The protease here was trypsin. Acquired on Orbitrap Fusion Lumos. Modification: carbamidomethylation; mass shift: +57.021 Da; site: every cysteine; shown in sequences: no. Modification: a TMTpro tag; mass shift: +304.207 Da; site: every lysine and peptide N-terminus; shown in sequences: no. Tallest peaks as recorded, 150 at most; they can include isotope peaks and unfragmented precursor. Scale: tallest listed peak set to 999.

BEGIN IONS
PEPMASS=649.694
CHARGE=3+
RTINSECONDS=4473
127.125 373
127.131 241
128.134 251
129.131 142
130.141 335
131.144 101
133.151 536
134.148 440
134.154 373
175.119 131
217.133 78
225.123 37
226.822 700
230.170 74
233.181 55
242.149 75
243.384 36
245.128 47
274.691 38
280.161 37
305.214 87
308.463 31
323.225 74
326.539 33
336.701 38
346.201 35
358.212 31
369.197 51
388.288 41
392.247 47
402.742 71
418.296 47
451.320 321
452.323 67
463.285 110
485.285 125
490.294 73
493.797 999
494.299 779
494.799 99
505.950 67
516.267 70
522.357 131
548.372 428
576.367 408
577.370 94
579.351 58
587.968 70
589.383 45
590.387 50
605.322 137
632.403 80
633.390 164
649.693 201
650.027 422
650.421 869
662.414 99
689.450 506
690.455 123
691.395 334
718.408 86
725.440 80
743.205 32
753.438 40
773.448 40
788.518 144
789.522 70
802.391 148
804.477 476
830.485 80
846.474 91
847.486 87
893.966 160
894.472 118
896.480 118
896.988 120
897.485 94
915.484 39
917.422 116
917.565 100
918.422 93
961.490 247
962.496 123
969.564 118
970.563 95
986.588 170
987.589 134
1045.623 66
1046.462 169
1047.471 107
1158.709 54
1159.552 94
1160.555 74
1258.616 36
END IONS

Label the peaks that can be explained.
y1 175.119; y3 369.197; y4 516.267; y7 802.391; y8 917.422; y9 1046.462; y10 1159.552; y11 1258.616; b1 392.247; b2 463.285; b3 576.367; b4 689.450; b5 788.518; a3 548.372; precursor+++ 649.693; whole tag 305.214; reporter ion 127.125; reporter ion 127.131; reporter ion 128.134; reporter ion 129.131; reporter ion 130.141; reporter ion 131.144; reporter ion 133.151; reporter ion 134.148; reporter ion 134.154; b3 isotope 577.370; precursor+++ isotope 650.027; b4 isotope 690.455; b5 isotope 789.522; y8 isotope 918.422; y9 isotope 1047.471; y10 isotope 1160.555

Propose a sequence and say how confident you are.
SALLVLEDGTQFHGR - 99%
Likely also present: SDIALIQIQNPK (3+), giving y1 451.320; y3 662.414; b4 691.395; b5 804.477; b6 917.565; b7 1045.623; b8 1158.709